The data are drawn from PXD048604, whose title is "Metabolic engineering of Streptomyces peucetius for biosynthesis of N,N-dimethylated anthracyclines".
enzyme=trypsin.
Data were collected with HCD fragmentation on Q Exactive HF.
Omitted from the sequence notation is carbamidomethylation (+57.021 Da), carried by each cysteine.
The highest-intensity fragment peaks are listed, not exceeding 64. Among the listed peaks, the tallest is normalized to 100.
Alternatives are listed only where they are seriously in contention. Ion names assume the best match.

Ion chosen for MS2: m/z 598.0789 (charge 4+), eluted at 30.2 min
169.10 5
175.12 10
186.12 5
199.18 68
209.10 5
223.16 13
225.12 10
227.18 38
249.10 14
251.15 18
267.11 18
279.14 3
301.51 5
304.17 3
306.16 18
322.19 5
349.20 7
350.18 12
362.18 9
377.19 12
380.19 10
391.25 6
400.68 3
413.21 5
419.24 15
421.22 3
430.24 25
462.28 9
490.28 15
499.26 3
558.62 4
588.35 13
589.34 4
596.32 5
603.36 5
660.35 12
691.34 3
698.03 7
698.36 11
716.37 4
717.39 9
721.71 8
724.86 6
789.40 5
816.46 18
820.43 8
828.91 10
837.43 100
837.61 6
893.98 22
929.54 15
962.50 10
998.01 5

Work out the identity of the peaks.
* 169.10 = int. AP
* 175.12 = y1
* 199.18 = a2
* 209.10 = int. AH
* 223.16 = int. HL-CO
* 227.18 = b2
* 251.15 = int. HL
* 306.16 = int. PAH
* 322.19 = int. AHL
* 377.19 = int. APAH
* 413.21 = y4-NH3
* 419.24 = int. PAHL
* 421.22 = int. HVPS
* 430.24 = y4
* 462.28 = b9-H2O++
* 558.62 = y15+++
* 596.32 = y11++
* 603.36 = b6
* 660.35 = y12++
* 698.03 = y19+++
* 698.36 = y19+++ M+1
* 716.37 = y13-NH3++
* 721.71 = y20+++
* 724.86 = y13++
* 820.43 = y8
* 828.91 = y15-NH3++
* 837.43 = y15++
* 893.98 = y16++
* 962.50 = y17++
* 998.01 = y18++

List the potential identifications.
LLAPAHLPQEQSQRPGHVPSAR [secure, 99%]

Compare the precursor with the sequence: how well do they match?
The m/z should be 598.0766 in theory, so the error is +3.8 ppm.